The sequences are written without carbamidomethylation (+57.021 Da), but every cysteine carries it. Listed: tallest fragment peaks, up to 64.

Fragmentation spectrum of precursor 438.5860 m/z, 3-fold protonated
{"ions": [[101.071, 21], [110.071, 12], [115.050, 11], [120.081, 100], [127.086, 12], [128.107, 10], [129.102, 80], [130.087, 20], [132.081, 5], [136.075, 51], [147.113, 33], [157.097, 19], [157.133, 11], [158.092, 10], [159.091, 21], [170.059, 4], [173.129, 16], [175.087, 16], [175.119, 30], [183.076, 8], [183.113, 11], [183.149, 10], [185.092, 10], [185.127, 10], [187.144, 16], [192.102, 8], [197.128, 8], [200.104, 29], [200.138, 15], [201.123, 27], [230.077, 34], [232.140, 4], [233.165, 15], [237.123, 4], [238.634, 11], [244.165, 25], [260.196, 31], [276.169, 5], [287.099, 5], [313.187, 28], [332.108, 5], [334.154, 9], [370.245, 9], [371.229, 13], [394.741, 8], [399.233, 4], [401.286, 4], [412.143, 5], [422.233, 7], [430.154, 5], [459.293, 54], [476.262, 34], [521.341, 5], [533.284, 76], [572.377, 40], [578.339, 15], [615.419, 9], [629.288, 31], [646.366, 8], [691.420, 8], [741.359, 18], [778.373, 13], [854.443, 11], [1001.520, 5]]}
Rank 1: AKQADDIIAQLK
Conf.: 99%
Also possible: none
Modified residues: none
Calculated mass: 1312.7351 Da
Precursor error: +0.8 ppm
Bond coverage: 7 of 11
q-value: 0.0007
Measured neutral mass: 1312.736 Da
Residues whose order the peaks leave open: A1-K2, Q3-A4, A9-Q10
Matched peaks:
101.071,Q immonium
129.102,y1-H2O
130.087,y1-NH3
147.113,y1
183.113,b2-NH3
200.138,b2
260.196,y2
313.187,int. IAQ
370.245,y3-H2O
371.229,y3-NH3
399.233,b4
430.154,int. QADD
459.293,y4
572.377,y5
629.288,b6
Apparently also in the isolation window: GGDLGPFGR/2 at m/z 438.22, with b2 115.050, y1 175.119, b3 230.077, y2 232.140, y4 476.262, y5 533.284, y6 646.366

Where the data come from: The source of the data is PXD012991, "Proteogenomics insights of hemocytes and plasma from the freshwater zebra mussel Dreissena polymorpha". This sample is of Dreissena polymorpha origin. Digestion enzyme: trypsin. Mass spectrometer: Q Exactive.